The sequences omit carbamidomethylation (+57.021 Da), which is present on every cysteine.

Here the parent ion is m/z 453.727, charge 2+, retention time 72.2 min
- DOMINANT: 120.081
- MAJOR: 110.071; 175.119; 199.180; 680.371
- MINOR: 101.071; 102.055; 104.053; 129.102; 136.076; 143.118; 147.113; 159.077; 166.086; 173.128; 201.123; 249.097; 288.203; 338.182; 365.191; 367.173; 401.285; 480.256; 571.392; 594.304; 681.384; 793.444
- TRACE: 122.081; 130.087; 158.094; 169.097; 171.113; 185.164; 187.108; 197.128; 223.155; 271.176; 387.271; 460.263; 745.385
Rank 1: TQHINFF (possible)
Neutral mass: 905.439 Da
Ions assigned:
ion	m/z
y1+	166.086
b3+	367.173
b4+	480.256
b5+	594.304
internal-HIN	365.191
Q immonium	101.071
H immonium	110.071
F immonium	120.081

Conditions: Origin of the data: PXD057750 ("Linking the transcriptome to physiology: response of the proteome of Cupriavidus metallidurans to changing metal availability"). The sample comes from Cupriavidus metallidurans CH34. Conditions of this sample: medium: Tris-buffered mineral salt medium with sodium gluconate. Proteins were digested with trypsin. Peptides were fragmented with HCD and the spectra were recorded on Orbitrap Exploris 480.